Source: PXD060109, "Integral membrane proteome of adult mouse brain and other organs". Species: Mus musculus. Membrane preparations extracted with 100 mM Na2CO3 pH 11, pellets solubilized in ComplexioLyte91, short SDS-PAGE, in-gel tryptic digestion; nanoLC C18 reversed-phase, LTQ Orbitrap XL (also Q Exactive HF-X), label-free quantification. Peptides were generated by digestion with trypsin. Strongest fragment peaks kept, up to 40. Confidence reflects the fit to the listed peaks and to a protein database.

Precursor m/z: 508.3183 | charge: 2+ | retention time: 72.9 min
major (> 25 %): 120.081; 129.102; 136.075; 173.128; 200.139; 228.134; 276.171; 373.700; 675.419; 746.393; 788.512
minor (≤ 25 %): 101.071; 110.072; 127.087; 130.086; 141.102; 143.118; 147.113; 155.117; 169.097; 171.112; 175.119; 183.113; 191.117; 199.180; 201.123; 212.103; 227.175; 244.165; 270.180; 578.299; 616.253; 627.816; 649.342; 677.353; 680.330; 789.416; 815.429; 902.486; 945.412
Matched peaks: 147.11 -> y1; 244.17 -> y2; 675.42 -> y6; 788.51 -> y7; 228.13 -> b2; 129.10 -> y1-H2O; 130.09 -> y1-NH3; 200.14 -> a2; 270.18 -> int IGV; 120.08 -> immonium F
Proposed sequence: NIIGVFKPK (prob. 0.99)
Modifications: none
Theoretical neutral mass: 1014.6226 Da
Precursor mass error: -0.5 ppm
Share of listed intensity explained: 45%
Bonds covered: 4 of 8
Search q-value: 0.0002
From protein: Phosphatidylinositol 4-kinase type 2-beta (Pi4k2b, Q8CBQ5)
Position in protein: 130-138